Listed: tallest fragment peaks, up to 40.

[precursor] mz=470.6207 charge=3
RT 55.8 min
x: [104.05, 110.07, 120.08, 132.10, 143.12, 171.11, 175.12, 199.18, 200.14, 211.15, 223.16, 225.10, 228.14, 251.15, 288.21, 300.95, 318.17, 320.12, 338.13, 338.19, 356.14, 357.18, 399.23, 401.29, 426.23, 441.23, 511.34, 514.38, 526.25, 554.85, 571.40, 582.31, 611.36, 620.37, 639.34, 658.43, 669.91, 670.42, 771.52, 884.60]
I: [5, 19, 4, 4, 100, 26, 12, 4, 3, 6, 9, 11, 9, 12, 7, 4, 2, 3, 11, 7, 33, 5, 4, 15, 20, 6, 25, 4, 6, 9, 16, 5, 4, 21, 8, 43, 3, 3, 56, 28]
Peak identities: y1+ (175.12); y2+ (288.21); y3+ (401.29); y4+ (514.38); y5+ (571.40); y6+ (658.43); y7+ (771.52); y8+ (884.60); y9++ (511.34); y10++ (554.85); y11++ (620.37); y12++ (669.91); b2+ (171.11); b5+ (526.25); b6+ (639.34); a2+ (143.12); int. HI-CO (223.16); int. SH (225.10); int. HI (251.15); int. MSH-H2O (338.13); int. SHI (338.19); int. MSH (356.14); imm(M) (104.05); imm(H) (110.07)
Shortlist:
1) AVMSHIISGLLIR [firm]
Modified residues: none
Molecular formula: C63H112N18O16S
Monoisotopic mass: 1408.8224 Da
Precursor error: +12.6 ppm
Explained intensity: 85%
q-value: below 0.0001
Order taken from the database: none

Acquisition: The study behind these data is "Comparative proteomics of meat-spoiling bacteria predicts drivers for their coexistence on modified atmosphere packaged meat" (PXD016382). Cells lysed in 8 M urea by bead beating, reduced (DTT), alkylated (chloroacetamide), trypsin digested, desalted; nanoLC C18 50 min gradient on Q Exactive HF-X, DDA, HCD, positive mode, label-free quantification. Recorded for this sample: material: bacterial cells; medium: meat simulation medium; time: exponential growth phase. Digestion protease: trypsin. How were the spectra acquired? On Q Exactive HF-X, using HCD.